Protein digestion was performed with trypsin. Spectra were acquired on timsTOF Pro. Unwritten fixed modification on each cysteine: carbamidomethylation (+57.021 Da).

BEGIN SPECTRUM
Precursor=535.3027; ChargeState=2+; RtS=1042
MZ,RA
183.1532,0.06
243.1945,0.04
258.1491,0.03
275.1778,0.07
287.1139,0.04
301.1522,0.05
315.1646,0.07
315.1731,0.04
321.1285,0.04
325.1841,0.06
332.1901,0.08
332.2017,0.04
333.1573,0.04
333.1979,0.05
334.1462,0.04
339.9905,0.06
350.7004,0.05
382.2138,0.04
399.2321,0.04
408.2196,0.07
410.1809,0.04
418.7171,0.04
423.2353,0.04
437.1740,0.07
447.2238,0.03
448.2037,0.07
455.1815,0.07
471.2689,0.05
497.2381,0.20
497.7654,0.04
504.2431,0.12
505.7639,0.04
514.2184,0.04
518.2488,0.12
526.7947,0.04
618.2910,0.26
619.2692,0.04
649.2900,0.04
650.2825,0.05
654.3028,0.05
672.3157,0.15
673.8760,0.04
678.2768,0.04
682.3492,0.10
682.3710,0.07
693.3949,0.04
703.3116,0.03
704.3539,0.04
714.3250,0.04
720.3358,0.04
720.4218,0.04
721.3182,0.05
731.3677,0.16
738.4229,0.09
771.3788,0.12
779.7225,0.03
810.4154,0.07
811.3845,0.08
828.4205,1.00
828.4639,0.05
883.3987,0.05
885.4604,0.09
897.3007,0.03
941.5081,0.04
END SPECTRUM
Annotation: 332.1901 y3 +GKQ; 447.2238 y4 +N(+0.98); 504.2431 y5 +G; 618.2910 y6 +N; 731.3677 y7 +I; 828.4205 y8 +P; 941.5081 y9 +L; 738.4229 b7; 258.1491 y2-NH3; 315.1646 y3-NH3; 811.3845 y8-NH3; 275.1778 b5-NH3²⁺; 526.7947 prec-NH3²⁺; 301.1522 N(+0.98)GK internal; 497.2381 PINGN(+0.98) internal
Candidate: KLPINGN(+0.98)GKQ
Estimated confidence: 99%
Monoisotopic mass: 1068.5928 Da
Precursor mass error: -1.8 ppm
Matched intensity: 47%
Observed mass: 1068.591 Da
Order taken from the database: G8-Q10